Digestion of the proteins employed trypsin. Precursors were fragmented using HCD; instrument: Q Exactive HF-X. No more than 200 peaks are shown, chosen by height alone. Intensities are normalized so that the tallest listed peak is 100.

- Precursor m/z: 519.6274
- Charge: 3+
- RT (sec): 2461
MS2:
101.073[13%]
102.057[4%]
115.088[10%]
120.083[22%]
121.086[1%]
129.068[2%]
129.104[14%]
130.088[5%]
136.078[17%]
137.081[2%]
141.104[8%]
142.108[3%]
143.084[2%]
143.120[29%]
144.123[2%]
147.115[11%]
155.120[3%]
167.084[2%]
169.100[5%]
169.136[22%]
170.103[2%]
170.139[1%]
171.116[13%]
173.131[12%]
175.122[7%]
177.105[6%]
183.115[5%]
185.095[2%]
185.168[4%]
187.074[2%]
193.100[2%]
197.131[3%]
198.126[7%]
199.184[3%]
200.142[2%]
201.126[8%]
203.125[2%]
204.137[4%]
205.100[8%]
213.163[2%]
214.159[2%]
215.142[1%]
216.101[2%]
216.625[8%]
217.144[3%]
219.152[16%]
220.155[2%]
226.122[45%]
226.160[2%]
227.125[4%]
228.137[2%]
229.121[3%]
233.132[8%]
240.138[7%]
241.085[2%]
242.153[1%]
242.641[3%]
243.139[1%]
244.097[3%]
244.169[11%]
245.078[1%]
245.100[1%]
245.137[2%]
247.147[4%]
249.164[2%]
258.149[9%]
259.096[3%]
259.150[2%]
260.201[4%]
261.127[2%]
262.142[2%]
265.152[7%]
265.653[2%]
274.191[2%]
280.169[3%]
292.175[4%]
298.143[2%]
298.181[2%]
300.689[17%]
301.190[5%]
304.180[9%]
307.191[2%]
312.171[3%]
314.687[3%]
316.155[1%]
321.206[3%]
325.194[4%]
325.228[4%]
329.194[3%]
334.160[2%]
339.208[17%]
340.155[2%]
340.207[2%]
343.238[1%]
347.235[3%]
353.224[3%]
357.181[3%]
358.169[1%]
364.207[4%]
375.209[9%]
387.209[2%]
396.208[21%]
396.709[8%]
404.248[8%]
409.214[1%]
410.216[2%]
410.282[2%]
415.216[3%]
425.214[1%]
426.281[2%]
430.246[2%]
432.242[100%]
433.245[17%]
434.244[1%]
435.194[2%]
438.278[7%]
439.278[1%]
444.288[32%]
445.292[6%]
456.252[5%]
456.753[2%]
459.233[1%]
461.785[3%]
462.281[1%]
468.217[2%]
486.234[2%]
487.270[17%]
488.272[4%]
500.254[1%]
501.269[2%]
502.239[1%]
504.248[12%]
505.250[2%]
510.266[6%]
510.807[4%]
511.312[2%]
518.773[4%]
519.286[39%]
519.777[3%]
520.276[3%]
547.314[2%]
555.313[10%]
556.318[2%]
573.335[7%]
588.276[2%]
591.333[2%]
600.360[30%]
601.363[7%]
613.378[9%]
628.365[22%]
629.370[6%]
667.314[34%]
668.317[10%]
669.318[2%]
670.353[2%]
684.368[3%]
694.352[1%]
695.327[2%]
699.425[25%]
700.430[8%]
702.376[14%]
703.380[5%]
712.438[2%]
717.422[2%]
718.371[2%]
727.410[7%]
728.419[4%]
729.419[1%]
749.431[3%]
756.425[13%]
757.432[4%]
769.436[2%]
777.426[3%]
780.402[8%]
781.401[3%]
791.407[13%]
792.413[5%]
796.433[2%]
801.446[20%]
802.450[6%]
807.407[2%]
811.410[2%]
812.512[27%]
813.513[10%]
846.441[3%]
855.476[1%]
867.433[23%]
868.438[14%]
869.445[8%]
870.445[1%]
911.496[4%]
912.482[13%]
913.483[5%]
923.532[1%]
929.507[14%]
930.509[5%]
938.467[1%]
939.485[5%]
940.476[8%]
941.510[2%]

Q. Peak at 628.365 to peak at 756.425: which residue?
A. Here the gap is 128.060, a match for glutamine (Q) with its residue mass of 128.059.

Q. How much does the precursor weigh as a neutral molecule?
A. Computed: 1555.860 Da. Method: (m/z − 1.00728) × 3.

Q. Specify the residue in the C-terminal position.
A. K, lysine.

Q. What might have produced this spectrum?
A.
1. RFQPVQVEEPSIK, high, 99%

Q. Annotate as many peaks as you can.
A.
101.073 → imm(Q)
102.057 → imm(E)
120.083 → imm(F)
121.086 → imm(F) iso1
129.104 → y1-H2O
130.088 → y1-NH3
147.115 → y1
216.625 → b3^2
260.201 → y2
265.152 → b4^2
265.653 → b4^2 iso1
280.169 → int(PSI-H2O)
298.181 → int(PSI)
304.180 → b2
314.687 → b5^2
325.194 → int(QPV)
347.235 → y3
357.181 → int(QVE)
404.248 → a3
415.216 → b3-NH3
426.281 → y4-H2O
432.242 → b3
433.245 → b3 iso1
434.244 → b3 iso2
444.288 → y4
445.292 → y4 iso1
456.252 → y8-H2O^2
456.753 → y8-H2O^2 iso1
573.335 → y5
628.365 → b5
629.370 → b5 iso1
684.368 → y6-H2O
702.376 → y6
703.380 → y6 iso1
756.425 → b6
757.432 → b6 iso1
801.446 → y7
802.450 → y7 iso1
911.496 → y8-H2O
912.482 → y8-NH3
913.483 → y8-NH3 iso1
929.507 → y8
930.509 → y8 iso1

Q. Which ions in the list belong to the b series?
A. b2, b3, b4, b5 and b6.